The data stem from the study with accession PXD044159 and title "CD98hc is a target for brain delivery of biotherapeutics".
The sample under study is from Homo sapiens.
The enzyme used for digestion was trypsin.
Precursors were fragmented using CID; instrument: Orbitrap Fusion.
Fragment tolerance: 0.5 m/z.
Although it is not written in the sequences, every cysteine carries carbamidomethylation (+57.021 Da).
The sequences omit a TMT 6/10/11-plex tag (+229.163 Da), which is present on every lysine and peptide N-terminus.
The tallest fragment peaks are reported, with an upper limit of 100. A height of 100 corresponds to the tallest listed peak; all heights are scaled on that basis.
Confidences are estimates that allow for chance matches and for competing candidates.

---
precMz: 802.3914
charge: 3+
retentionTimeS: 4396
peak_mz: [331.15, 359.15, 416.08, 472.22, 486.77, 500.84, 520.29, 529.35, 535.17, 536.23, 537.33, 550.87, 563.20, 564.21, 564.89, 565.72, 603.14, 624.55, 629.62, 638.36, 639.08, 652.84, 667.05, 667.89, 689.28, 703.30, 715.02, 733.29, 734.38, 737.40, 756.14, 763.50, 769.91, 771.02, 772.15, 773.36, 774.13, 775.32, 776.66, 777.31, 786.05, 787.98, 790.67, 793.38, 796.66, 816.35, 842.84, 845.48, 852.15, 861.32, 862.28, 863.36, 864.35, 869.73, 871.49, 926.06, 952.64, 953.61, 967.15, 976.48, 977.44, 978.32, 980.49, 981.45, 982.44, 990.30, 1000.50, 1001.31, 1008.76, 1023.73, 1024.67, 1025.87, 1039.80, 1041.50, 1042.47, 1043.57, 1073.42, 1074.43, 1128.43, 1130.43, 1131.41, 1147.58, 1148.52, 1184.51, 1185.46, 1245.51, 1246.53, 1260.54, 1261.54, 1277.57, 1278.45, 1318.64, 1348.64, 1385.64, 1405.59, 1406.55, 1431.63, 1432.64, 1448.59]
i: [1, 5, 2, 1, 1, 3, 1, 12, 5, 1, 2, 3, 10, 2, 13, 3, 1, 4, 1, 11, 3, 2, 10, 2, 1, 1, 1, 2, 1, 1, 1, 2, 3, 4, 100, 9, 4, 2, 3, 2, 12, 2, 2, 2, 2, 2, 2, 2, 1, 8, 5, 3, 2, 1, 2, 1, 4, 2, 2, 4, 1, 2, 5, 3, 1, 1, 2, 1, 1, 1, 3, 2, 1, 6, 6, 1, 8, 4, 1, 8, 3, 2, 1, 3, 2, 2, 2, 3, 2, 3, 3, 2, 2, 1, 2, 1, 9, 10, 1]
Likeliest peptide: VSCISSHGAFGPN[+0.9840]SAACLPSR
Conf.: 0.95
Modifications: deamidation on N13
Matched intensity: 51%
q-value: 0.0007
Protein: Laminin subunit alpha-5 (LAMA5, O15230)
Position in protein: 1204-1224
Species: Homo sapiens
Assigned peaks:
y(15)++	772.15
b(9)++	564.89
b(8)++	529.35
b(10)++	638.36
b(11)++	667.05
y(11)+	1130.43
y(10)+	1073.42
y(8)+	861.32
y(3)+	359.15
y(8)+ 13C	862.28
y(10)+ 13C	1074.43
y(9)+	976.48
b(7)++	500.84
y(11)+ 13C	1131.41
y(12)+	1277.57
y(12)+ 13C	1278.45
b(2)+	416.08
y(10)++	537.33
b(14)++	816.35
b(15)-H2O++	842.84
y(9)+ 13C	977.44